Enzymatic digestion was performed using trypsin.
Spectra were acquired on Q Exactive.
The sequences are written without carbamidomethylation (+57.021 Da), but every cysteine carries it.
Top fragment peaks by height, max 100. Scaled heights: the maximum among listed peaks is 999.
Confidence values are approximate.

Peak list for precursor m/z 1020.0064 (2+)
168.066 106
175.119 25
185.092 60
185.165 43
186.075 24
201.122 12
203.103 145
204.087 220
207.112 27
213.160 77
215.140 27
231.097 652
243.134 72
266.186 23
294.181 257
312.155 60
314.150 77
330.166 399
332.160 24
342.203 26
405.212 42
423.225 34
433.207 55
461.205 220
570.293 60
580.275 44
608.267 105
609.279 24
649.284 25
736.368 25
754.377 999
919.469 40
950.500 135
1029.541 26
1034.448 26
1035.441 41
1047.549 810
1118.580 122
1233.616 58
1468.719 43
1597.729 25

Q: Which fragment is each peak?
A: {"294.181": "y2+ +FK", "423.225": "y3+ +E", "570.293": "y4+ +F", "754.377": "y6+ +PS", "950.500": "y8+ +PV", "1047.549": "y9+ +P", "1118.580": "y10+ +A", "1233.616": "y11+ +D", "231.097": "b2+ +TE", "330.166": "b3+ +V", "405.212": "y3-H2O+", "736.368": "y6-H2O+", "1029.541": "y9-H2O+", "312.155": "b3-H2O+", "203.103": "a2+", "185.092": "int(PS)", "185.165": "int(VL-CO)", "213.160": "int(VL)", "215.140": "int(LE-CO)", "243.134": "int(LE)", "314.150": "int(PSF-H2O)", "332.160": "int(PSF)", "342.203": "int(EVL)", "461.205": "int(PSFE)", "608.267": "int(PSFEF)"}

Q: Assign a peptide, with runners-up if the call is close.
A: TEVLESFDAPPVPSFEFK
Confidence: near certain, 99%